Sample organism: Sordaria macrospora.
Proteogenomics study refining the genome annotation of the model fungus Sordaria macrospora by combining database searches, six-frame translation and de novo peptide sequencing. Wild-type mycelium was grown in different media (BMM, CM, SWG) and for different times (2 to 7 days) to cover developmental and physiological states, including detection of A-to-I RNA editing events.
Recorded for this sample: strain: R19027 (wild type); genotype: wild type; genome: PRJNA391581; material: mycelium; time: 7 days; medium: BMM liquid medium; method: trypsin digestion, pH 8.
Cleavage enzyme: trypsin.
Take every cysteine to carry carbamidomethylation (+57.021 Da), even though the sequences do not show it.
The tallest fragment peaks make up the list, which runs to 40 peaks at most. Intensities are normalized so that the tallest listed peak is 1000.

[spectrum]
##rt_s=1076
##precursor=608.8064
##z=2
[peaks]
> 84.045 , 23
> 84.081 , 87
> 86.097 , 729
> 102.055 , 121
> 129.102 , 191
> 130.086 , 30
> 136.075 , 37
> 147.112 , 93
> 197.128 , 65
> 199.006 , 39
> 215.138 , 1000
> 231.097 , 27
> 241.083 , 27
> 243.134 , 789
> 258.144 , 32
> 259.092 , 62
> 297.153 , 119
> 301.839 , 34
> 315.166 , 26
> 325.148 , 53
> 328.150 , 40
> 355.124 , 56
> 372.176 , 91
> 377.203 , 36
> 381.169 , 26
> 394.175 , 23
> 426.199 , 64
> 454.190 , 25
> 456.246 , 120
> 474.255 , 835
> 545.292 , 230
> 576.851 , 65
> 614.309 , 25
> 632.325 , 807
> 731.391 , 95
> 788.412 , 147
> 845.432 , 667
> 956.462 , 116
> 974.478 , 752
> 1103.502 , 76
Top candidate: LEEGGVSAPTEK [high, 99%]
Mods: none
Error: -0.0 ppm
Intensity explained: 91%
Bonds covered: 9 of 11
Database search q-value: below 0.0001
Taxon: Sordaria macrospora
Measured neutral mass: 1215.598 Da
Order not fixed by the main ion series: L1-E2, T10-E11
Labelled peaks: {"84.05": "E-H2O immonium", "84.08": "K-NH3 immonium", "86.10": "L/I immonium", "102.06": "E immonium", "129.10": "y1-H2O", "130.09": "y1-NH3", "147.11": "y1", "215.14": "a2", "231.10": "internal TE", "241.08": "internal EE-H2O", "243.13": "b2", "258.14": "y2-H2O", "259.09": "internal EE", "315.17": "internal GVSA", "328.15": "internal PTE", "372.18": "b3", "377.20": "y3", "456.25": "y4-H2O", "474.26": "y4", "545.29": "y5", "614.31": "y6-H2O", "632.33": "y6", "731.39": "y7", "788.41": "y8", "845.43": "y9", "956.46": "y10-H2O", "974.48": "y10"}